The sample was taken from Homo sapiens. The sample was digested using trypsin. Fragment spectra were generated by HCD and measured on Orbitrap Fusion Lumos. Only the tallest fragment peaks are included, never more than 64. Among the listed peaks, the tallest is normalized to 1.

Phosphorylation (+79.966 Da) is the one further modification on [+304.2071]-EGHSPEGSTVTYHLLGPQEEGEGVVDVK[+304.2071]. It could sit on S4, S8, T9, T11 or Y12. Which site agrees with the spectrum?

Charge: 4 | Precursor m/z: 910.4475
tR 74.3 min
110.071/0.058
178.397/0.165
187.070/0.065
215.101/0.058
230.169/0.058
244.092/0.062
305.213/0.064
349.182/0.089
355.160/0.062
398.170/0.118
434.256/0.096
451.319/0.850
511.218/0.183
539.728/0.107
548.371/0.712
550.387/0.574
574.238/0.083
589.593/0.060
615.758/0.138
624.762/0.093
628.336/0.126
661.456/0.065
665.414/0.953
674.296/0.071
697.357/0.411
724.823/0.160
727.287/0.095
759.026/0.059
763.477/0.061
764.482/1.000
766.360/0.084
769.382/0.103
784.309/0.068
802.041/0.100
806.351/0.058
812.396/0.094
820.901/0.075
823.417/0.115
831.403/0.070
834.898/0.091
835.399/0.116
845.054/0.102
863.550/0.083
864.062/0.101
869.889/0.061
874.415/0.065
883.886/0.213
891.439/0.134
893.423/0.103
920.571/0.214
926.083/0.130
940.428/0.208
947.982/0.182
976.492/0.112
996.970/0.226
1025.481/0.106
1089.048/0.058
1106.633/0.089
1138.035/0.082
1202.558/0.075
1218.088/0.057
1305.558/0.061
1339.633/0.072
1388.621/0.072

Judged by b4++ at 398.170, b6++ at 511.218 and b7++ at 539.728, the fit is to S4 and not to S8. Take b4++ at 398.170, b6++ at 511.218 and b7++ at 539.728: this evidence fits S4 and not T9. Fits S4, not T11: b4++ at 398.170, b6++ at 511.218 and b7++ at 539.728. Assigned site S4: [+304.2071]-EGHS[+79.9663]PEGSTVTYHLLGPQEEGEGVVDVK[+304.2071].

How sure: good, 90%
Fragment matches:
110.071	imm(H)
187.070	EG internal
215.101	VD internal
244.092	GEG internal
305.213	tag ion
349.182	b4-H3PO4++
355.160	PQE internal
398.170	b4++
434.256	b1+
451.319	y1+
511.218	b6++
539.728	b7++
550.387	y2+
574.238	b8-H2O++
589.593	b13+++
624.762	b9-H2O++
628.336	b3+
665.414	y3+
674.296	b10-H2O++
697.357	b4-H3PO4+
724.823	b11-H2O++
759.026	b18+++
764.482	y4+
802.041	b19+++
806.351	b12-H2O++
834.898	b13-H3PO4++
835.399	b13-H3PO4++ isotope
845.054	b20+++
863.550	y5+
864.062	b21+++
883.886	b13++
891.439	b14-H3PO4++
920.571	y6+
926.083	b23+++
940.428	b14++
947.982	b15-H3PO4++
976.492	b16-H3PO4++
996.970	b15++
1025.481	b16++
1089.048	b18-H3PO4++
1106.633	y8+
1138.035	b18++
1202.558	b19++
1218.088	b20-H3PO4++
1339.633	b23-H3PO4++
1388.621	b23++